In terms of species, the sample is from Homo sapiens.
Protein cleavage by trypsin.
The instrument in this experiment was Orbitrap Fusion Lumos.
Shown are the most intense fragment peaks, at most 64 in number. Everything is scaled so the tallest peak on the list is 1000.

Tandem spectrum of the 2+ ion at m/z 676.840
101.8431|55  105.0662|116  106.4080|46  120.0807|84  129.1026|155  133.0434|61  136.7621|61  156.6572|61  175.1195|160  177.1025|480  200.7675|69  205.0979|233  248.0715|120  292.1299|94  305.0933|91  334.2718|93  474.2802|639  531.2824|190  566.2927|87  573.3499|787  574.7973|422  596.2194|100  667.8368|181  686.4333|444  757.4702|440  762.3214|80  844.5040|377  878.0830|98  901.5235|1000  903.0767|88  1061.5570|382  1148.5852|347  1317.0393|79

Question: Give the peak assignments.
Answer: 175.1195 = y1 +R | 474.2802 = y5 | 573.3499 = y6 +V | 686.4333 = y7 +I | 757.4702 = y8 +A | 844.5040 = y9 +S | 901.5235 = y10 +G | 1061.5570 = y11 +C[Carbamidomethyl] | 531.2824 = y11++ | 1148.5852 = y12 +S | 574.7973 = y12++ | 205.0979 = b2 +GF | 292.1299 = b3 +S | 596.2194 = b6 +C[Carbamidomethyl]GS | 762.3214 = b8-H2O | 177.1025 = a2 | 667.8368 = parent-H2O++ | 248.0715 = internal-SC[Carbamidomethyl] | 305.0933 = internal-SC[Carbamidomethyl]G | 120.0807 = F immonium | 133.0434 = C(cam) immonium

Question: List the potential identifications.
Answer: GFSC[Carbamidomethyl]GSAIVGGGKR
Probability: 99%
Alternative assignments: nothing close

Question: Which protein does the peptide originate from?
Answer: Keratin, type II cytoskeletal 4 (KRT4, P19013), residues 14 to 27.

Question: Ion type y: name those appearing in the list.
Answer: y1, y5, y6, y7, y8, y9, y10, y11 and y12.

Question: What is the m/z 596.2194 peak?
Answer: What appears at m/z 596.2194 is b6, namely the first 6 residues (GFSCGS), charge 1+.

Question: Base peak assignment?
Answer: At m/z 901.5235: y10, corresponding to the last 10 residues (GSAIVGGGKR), charge 1+.